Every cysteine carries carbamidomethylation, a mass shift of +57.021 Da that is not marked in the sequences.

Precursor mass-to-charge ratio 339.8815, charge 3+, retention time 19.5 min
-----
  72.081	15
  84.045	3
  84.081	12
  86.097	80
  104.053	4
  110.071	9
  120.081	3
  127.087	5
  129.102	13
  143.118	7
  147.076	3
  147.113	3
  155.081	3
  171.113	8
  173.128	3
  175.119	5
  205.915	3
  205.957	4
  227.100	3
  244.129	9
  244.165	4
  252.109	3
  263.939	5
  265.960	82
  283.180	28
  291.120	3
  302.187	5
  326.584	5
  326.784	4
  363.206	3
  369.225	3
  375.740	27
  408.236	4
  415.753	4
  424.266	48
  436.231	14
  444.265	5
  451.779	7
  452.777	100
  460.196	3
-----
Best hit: LGPPKRPPR (confidence 0.99)
Error: -1.6 ppm; Matched intensity: 62%
Annotated peaks: 175.119 y(1), 369.225 y(3), 375.740 y(6)^2, 424.266 y(7)^2, 283.180 y(7)^3, 452.777 y(8)^2, 302.187 y(8)^3, 171.113 b(2), 415.753 y(7)-NH3^2, 444.265 y(8)-NH3^2, 143.118 a(2), 127.087 internal GP-CO, 155.081 internal GP, 84.081 Imm-K-NH3, 86.097 Imm-L/I

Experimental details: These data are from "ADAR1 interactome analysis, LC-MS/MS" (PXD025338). Biological source: Homo sapiens. Recorded for this sample: strain: HEK-293T; material: cells. Protein digestion was performed with trypsin. MS/MS on Q Exactive, fragmentation by HCD.